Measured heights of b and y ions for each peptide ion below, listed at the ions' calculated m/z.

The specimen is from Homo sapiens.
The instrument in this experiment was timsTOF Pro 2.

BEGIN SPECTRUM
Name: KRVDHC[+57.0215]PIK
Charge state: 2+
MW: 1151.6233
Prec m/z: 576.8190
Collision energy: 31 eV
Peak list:
285.203 = 100 "b2"
357.250 = 19 "y3"
499.299 = 74 "b4"
636.358 = 52 "b5"
654.339 = 30 "y5"
796.388 = 86 "b6"
1006.525 = 59 "b8"
END SPECTRUM

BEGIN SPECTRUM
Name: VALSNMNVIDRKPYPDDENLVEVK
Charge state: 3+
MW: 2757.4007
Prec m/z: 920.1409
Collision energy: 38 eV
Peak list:
284.197 = 46 "b3"
375.224 = 38 "y3"
474.292 = 59 "y4"
660.820 = 78 "y11^2"
671.369 = 46 "b12^2"
730.355 = 41 "b7"
801.427 = 11 "b14^2"
829.424 = 24 "b8"
830.462 = 40 "y7"
851.444 = 49 "y14^2"
908.957 = 76 "y15^2"
942.508 = 21 "b9"
945.489 = 59 "y8"
965.499 = 11 "y16^2"
1015.034 = 100 "y17^2"
1072.055 = 35 "y18^2"
1086.523 = 10 "b19^2"
1137.575 = 12 "y19^2"
1157.568 = 62 "y10"
1194.597 = 81 "y20^2"
1238.113 = 59 "y21^2"
1257.121 = 46 "b22^2"
1294.655 = 15 "y22^2"
1306.655 = 12 "b23^2"
1330.173 = 12 "y23^2"
1417.685 = 28 "y12"
END SPECTRUM

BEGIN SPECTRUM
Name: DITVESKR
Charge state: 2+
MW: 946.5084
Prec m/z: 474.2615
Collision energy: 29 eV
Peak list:
229.118 = 11 "b2"
303.214 = 27 "y2"
390.246 = 25 "y3"
519.289 = 32 "y4"
618.357 = 20 "y5"
719.405 = 100 "y6"
END SPECTRUM

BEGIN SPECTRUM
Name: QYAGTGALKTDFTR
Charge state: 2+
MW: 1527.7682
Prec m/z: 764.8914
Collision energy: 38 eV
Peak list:
292.129 = 32 "b2"
363.166 = 77 "b3"
420.188 = 63 "b4"
423.235 = 76 "y3"
538.262 = 87 "y4"
639.310 = 63 "y5"
649.294 = 55 "b7"
767.405 = 45 "y6"
880.489 = 94 "y7"
951.526 = 29 "y8"
1008.547 = 100 "y9"
1106.548 = 29 "b11"
1109.595 = 59 "y10"
1166.616 = 58 "y11"
1237.654 = 13 "y12"
END SPECTRUM

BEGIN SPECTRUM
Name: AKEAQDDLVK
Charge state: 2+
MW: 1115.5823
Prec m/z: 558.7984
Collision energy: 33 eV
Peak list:
359.265 = 29 "y3"
400.219 = 87 "b4"
474.292 = 49 "y4"
589.319 = 98 "y5"
643.305 = 40 "b6"
717.378 = 20 "y6"
758.332 = 40 "b7"
788.415 = 100 "y7"
871.416 = 98 "b8"
917.457 = 84 "y8"
END SPECTRUM

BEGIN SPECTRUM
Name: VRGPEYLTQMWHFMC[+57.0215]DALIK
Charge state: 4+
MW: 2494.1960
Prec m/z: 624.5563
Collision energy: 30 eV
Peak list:
360.191 = 25 "y6^2"
444.318 = 62 "y4"
539.294 = 100 "b5"
567.775 = 31 "y9^2"
660.815 = 17 "y10^2"
702.357 = 44 "b6"
719.376 = 16 "y6"
726.335 = 59 "y11^2"
815.441 = 8 "b7"
840.888 = 25 "y13^2"
850.416 = 41 "y7"
978.962 = 29 "y15^2"
997.485 = 17 "y8"
1134.543 = 9 "y9"
1320.623 = 21 "y10"
END SPECTRUM

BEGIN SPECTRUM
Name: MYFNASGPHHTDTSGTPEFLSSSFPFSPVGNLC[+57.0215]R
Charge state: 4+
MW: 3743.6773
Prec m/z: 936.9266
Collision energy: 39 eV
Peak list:
335.150 = 11 "y2"
408.213 = 10 "y7^2"
442.180 = 12 "b3"
451.729 = 36 "y8^2"
562.277 = 23 "y4"
573.790 = 100 "y10^2"
619.298 = 64 "y5"
647.324 = 34 "y11^2"
718.366 = 71 "y6"
815.419 = 44 "y7"
852.857 = 36 "b16^2"
902.451 = 11 "y8"
965.905 = 30 "b18^2"
1039.439 = 54 "b19^2"
1049.520 = 43 "y9"
1095.981 = 51 "b20^2"
1139.497 = 10 "b21^2"
1143.547 = 22 "y21^2"
1146.572 = 76 "y10"
1183.013 = 14 "b22^2"
1226.529 = 25 "b23^2"
1300.063 = 31 "b24^2"
1358.558 = 59 "b12"
1380.673 = 80 "y12"
1422.124 = 36 "b26^2"
1459.606 = 22 "b13"
1465.640 = 39 "b27^2"
END SPECTRUM

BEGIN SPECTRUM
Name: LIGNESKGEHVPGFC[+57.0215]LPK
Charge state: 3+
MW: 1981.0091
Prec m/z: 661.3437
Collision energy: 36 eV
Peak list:
244.166 = 42 "y2"
357.250 = 100 "y3"
409.715 = 95 "y7^2"
459.249 = 21 "y8^2"
517.280 = 24 "y4"
527.282 = 23 "b5"
527.779 = 97 "y9^2"
533.270 = 35 "b10^2"
582.804 = 27 "b11^2"
664.349 = 22 "y5"
684.858 = 67 "y12^2"
721.370 = 33 "y6"
728.374 = 71 "y13^2"
733.375 = 26 "b14^2"
818.423 = 82 "y7"
849.917 = 49 "y15^2"
878.428 = 55 "y16^2"
917.491 = 10 "y8"
928.473 = 52 "b9"
934.970 = 11 "y17^2"
1054.550 = 30 "y9"
1065.532 = 63 "b10"
1164.601 = 43 "b11"
1240.614 = 27 "y11"
END SPECTRUM